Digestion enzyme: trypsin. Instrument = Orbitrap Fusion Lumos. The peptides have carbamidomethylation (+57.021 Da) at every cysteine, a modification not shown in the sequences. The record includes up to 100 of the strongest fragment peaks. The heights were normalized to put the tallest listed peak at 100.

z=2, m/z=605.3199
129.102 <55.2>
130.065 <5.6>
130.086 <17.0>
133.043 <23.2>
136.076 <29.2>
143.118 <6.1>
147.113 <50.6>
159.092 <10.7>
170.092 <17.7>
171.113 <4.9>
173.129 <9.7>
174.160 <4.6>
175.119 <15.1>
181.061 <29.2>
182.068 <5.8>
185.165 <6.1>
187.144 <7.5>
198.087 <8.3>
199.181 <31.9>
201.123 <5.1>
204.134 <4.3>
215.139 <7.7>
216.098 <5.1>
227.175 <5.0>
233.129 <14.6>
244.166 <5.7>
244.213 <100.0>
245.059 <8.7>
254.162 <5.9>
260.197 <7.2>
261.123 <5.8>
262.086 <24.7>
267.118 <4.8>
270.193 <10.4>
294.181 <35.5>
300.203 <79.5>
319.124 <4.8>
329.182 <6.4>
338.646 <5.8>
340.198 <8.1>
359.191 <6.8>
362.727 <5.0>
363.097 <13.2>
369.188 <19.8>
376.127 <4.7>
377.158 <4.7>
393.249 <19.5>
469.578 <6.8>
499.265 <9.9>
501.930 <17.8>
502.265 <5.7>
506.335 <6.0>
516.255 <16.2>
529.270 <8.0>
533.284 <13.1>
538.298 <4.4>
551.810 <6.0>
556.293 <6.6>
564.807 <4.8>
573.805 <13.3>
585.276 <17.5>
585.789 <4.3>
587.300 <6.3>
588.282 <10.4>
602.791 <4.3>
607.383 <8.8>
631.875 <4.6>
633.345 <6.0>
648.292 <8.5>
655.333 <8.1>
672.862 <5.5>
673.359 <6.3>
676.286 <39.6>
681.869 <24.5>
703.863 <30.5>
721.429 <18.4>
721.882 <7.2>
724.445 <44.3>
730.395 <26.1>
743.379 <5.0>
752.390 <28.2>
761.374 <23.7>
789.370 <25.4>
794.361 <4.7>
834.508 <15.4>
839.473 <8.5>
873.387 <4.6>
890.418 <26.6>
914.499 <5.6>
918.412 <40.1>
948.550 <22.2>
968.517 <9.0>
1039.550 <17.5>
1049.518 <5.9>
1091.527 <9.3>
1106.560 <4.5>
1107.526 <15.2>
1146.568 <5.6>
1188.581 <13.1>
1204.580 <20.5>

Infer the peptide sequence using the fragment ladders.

Precursor at m/z 605.3199 and 2+, hence neutral mass 1208.625 Da.

The y ladder begins at 19.018 (water plus a proton) and is read from the C-terminus:
y1 147.113: +128.095 = K
y2 294.181: +147.068 = F
y3 393.249: +99.068 = V
y4 506.335: +113.086 = L/I
y5 607.383: +101.048 = T
y6 721.429: +114.046 = N
y7 834.508: +113.079 = L/I
y8 948.550: +114.042 = N
From the final y ion to the whole peptide (MH+): 261.08 = possibly C(+57.02) + T, or M(+15.99) + N (order not shown)

b series (read from the N-terminus; start 1.007, a proton):
b2 262.086: +261.079 = possibly C(+57.02) + T, or M(+15.99) + N (order not shown)
b3 376.127: +114.041 = N

The steps fix <gap 261.079>NLNTLVFK, where a mass stands for residues that they leave open. L stands for leucine or isoleucine, which have the same mass.

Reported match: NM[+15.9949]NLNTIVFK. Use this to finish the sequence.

NM[+15.9949] weighs 261.078, for the gap of 261.079.
Total: 1208.622 Da calculated, 1208.625 Da from the precursor.

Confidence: 0.99
Fragment assignments: 129.102 y1-H2O, 130.086 y1-NH3, 147.113 y1, 198.087 b2-CH4SO, 245.059 b2-NH3, 262.086 b2, 294.181 y2, 376.127 b3, 393.249 y3, 506.335 y4, 607.383 y5, 721.429 y6, 834.508 y7, 948.550 y8